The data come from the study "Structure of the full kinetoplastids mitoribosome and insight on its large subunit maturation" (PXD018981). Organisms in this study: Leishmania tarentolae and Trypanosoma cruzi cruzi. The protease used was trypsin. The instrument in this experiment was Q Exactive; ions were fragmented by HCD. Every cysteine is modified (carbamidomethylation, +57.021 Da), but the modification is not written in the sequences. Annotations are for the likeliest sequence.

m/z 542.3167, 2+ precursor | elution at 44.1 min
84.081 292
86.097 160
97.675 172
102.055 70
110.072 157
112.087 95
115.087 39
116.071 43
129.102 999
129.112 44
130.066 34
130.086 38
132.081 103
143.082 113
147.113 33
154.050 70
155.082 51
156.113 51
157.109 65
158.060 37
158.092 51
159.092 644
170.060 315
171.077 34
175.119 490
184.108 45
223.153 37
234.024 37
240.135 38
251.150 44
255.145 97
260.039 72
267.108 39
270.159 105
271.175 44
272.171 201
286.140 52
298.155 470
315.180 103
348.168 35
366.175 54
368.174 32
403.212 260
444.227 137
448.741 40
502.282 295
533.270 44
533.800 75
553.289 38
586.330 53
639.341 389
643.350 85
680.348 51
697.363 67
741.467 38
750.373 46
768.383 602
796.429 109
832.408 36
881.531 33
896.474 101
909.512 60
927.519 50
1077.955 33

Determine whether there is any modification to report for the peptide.
No, none to report.

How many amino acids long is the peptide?
10 amino acid residues.

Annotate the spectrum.
175.12 y1; 741.47 y7; 927.52 y9; 444.23 b4; 697.36 b7; 796.43 b8; 909.51 b9; 157.11 y1-H2O; 158.09 y1-NH3; 271.18 y2-NH3; 680.35 b7-NH3; 129.11 a1; 315.18 a3; 533.80 parent-NH3(2+); 86.10 immonium L/I; 102.06 immonium E; 112.09 immonium R-NH3

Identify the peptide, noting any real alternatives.
RGETGPVVLR [99%]
Likely co-fragmented peptide: WKEHVMPR, charge 2, m/z 541.78; its peaks: 272.17 y2; 403.21 y3; 502.28 y4; 639.34 y5; 768.38 y6; 896.47 y7